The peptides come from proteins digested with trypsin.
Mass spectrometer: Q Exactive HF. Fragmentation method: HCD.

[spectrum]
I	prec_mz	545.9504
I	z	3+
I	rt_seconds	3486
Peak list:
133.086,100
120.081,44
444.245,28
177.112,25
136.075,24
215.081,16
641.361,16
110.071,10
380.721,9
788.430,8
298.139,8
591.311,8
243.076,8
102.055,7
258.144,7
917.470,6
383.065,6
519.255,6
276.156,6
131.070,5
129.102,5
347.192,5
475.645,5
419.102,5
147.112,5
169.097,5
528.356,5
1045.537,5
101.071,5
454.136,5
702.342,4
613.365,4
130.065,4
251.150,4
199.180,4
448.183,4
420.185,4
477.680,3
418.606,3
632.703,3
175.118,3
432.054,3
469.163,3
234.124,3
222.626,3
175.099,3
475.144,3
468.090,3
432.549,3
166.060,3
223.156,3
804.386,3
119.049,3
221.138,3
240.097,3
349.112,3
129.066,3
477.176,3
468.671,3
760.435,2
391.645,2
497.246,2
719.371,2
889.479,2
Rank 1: LLREEFEQFPAEK
Estimated confidence: 0.99
Competing matches: none
Mods: none
Mass error: -0.6 ppm
Order taken from the database: L1-E5
Peak identities:
101.071,Q immonium
102.055,E immonium
120.081,F immonium
129.102,y1-H2O
147.112,y1
199.180,a2
222.626,y4²⁺
258.144,y2-H2O
276.156,y2
298.139,internal PAE
347.192,y3
444.245,y4
591.311,y5
613.365,a5
641.361,b5
702.342,y6-NH3
719.371,y6
760.435,a6
788.430,b6
889.479,a7
917.470,b7
1045.537,b8